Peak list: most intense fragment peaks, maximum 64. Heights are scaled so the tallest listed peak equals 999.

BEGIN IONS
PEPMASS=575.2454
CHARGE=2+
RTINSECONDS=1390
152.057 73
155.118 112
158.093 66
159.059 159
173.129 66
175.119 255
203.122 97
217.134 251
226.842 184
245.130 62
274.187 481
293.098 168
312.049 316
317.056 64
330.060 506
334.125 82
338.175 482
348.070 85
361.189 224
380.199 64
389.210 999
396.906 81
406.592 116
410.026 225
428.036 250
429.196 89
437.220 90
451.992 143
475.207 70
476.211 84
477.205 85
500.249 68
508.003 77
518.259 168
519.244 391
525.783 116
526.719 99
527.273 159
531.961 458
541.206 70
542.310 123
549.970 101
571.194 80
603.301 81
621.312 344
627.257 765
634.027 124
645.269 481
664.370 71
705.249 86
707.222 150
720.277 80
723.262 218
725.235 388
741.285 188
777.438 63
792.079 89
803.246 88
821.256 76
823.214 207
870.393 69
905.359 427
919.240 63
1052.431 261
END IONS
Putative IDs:
  PFGQEDDEGR [85%]
Modifications: none | Bonds covered: 6 of 9 | Residues the ladder does not order: G3-Q4, E5-D6, E8-G9
Identified fragments: 905.359 = y8; 1052.431 = y9; 175.119 = y1; 217.134 = a2; 361.189 = y3; 526.719 = y9(2+); 476.211 = y4; 720.277 = y6; 158.093 = y1-NH3; 245.130 = b2

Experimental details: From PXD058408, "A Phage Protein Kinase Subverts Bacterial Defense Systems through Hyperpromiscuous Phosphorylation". Sample origin: Escherichia coli. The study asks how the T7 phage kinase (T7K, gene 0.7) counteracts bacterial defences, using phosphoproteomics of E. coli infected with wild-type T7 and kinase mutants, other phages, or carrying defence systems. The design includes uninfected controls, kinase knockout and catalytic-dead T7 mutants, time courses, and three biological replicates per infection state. Recorded for this sample: material: cells. Proteolytic enzyme: trypsin. Precursors were fragmented using HCD.